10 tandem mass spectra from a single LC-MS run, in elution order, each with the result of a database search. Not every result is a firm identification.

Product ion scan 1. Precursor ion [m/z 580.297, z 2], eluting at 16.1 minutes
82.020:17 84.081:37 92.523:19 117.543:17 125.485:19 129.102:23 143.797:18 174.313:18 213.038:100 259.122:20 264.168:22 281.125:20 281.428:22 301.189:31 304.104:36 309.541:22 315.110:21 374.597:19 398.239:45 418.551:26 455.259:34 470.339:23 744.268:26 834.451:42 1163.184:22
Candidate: GGPGGPGPQGPPGK [probable, 90%]
Matched peaks: y3 (301.189), y4 (398.239), y5 (455.259), y9 (834.451), y1-18 (129.102), imm. K-17 (84.081)

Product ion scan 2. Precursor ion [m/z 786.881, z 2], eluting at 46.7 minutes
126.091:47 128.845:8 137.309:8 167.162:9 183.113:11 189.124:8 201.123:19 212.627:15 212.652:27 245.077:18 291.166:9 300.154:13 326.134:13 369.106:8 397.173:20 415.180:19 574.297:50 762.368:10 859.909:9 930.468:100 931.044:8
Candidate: EVDEK[+42.0106]PASTPWGSK [probable, 90%]
Matched peaks: y3 (291.166), y5 (574.297), y7 (762.368), y9 (930.468), b3-18 (326.134), a2 (201.123), internal DE (245.077), internal EK[+42.0106] (300.154), internal DEK[+42.0106]-18 (397.173), internal DEK[+42.0106] (415.180), imm. K(ac)-17 (126.091)

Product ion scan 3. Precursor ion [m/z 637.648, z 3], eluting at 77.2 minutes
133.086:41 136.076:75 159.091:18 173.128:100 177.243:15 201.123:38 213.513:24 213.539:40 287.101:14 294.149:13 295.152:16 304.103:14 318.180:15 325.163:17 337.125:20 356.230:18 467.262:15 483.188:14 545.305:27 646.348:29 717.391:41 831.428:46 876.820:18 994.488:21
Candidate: VDGNDVFAVYNATK[+42.0106]EAR [probable, 90%]
Matched peaks: y4 (545.305), y5 (646.348), y6 (717.391), y7 (831.428), y8 (994.488), b5-18 (483.188), internal VFA (318.180), imm. Y (136.076)

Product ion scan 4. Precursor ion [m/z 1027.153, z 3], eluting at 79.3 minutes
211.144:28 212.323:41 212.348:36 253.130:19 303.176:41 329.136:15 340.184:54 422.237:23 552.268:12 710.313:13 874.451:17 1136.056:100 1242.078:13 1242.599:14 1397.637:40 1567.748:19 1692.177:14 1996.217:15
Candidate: EGAPIEPDPPVSHWK[+42.0106]PEAVQYYEDGAR [possible, 60%]
Matched peaks: y3 (303.176), y6 (710.313), y12 (1397.637), y13 (1567.748), y19^2 (1136.056), y21^2 (1242.078), internal PI (211.144), internal PIEPD (552.268)

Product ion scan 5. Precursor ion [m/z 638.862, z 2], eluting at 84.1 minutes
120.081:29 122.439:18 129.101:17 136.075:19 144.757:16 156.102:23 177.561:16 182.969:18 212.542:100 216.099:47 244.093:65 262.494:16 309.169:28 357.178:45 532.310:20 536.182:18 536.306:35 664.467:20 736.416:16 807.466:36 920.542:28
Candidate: QDLLFDVSVLK [probable, 90%]
Matched peaks: y7 (807.466), y8 (920.542), b2 (244.093), b3 (357.178), y1-18 (129.101), a2 (216.099), imm. F (120.081)

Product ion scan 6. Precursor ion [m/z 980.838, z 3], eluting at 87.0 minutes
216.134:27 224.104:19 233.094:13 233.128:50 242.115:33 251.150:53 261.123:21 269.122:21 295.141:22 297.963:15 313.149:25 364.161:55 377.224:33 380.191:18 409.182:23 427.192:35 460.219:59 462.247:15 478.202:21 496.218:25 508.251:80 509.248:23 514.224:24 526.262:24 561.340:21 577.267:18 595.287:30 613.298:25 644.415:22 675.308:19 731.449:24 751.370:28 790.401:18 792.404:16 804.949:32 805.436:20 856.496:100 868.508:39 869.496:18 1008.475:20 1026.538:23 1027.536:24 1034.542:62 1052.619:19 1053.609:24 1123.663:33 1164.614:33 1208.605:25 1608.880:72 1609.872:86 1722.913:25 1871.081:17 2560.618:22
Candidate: GGPGSAVSPYPTFNPSSDVAALHK[+42.0106]AIMVK [probable, 90%]
Matched peaks: y3 (377.224), y5 (561.340), y6 (731.449), y7 (868.508), y9 (1052.619), y10 (1123.663), y15 (1608.880), y15^2 (804.949), y16 (1722.913), y19^2 (1034.542), y21^2 (1164.614), b4 (269.122), b6 (427.192), b7 (526.262), b8 (613.298), b6-18 (409.182), b7-18 (508.251), b8-18 (595.287), internal PGS-18 (224.104), internal PGS (242.115), internal PGSA (313.149), internal PTFN (460.219), y15 isotope (1609.872)

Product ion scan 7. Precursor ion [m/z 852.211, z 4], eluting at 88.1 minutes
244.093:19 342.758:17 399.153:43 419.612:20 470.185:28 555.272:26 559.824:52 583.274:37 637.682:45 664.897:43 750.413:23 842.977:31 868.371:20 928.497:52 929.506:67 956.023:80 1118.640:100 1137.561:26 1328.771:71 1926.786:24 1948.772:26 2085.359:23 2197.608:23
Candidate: LTFFNSTLNTSGLVPEGDALPIPGAHRPGVVTK [possible, 60%]
Matched peaks: y11 (1118.640), y11^2 (559.824), y13 (1328.771), y13^2 (664.897), y17^2 (842.977), y19^2 (956.023), y19^3 (637.682), y28^3 (928.497), internal GDA (244.093), internal PEGD (399.153), internal PEGDA (470.185), internal PEGDAL (583.274)

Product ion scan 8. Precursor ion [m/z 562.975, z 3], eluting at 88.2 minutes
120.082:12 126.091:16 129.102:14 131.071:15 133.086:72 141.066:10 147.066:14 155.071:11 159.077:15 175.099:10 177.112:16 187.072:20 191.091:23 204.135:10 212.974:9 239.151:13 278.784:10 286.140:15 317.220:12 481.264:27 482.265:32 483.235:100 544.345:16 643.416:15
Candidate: GEVAPDAK[+42.0106]SFVLNLGK [probable, 90%]
Matched peaks: y2 (204.135), y3 (317.220), y5 (544.345), y6 (643.416), b2 (187.072), b3 (286.140), y1-18 (129.102), a2 (159.077), imm. F (120.082), imm. K(ac)-17 (126.091)

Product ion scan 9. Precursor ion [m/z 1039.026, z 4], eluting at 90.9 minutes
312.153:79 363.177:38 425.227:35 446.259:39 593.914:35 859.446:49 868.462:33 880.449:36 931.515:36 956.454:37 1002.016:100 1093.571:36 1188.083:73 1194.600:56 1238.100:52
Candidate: PVDLSK[+42.0106]WSGPLSLQEVDEQPQHPLHVTYAGAAVDELGK [possible, 60%]
Matched peaks: y4 (446.259), y9 (859.446), y11 (1093.571), y12 (1194.600), y19^2 (1002.016), y22^2 (1188.083), b3 (312.153), b7 (868.462), y17-18^2 (880.449), internal PQH (363.177)

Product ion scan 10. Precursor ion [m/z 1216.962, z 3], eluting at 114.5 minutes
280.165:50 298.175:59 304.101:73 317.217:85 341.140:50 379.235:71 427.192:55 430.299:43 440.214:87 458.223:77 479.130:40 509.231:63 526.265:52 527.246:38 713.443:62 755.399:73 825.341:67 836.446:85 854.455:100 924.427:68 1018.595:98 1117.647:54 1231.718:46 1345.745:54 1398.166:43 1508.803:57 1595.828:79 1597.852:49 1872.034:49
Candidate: QTEVPLSVPWDPSNQVYLSYNNVSSLK[+42.0106]MLVAK [probable, 90%]
Matched peaks: y3 (317.217), y4 (430.299), y9 (1018.595), y10 (1117.647), y11 (1231.718), y12 (1345.745), y13 (1508.803), y14 (1595.828), b4 (458.223), b7 (755.399), b8 (854.455), b3-18 (341.140), b4-18 (440.214), b8-18 (836.446), internal PLS-18 (280.165), internal PLS (298.175), internal PSNQ (427.192), internal YLSY (527.246)

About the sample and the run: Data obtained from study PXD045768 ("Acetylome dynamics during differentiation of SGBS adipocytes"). The sample material stems from Homo sapiens. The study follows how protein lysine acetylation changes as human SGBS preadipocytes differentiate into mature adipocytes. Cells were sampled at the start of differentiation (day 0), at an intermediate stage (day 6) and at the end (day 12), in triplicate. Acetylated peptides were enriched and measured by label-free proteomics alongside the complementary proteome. The sample: strain: SGBS; material: differentiating adipocytes (cells); treatment: adipogenic differentiation; extract: acetyl-lysine immunoaffinity enriched peptides. The enzyme used for digestion was trypsin. The mass spectrometer was Q Exactive HF.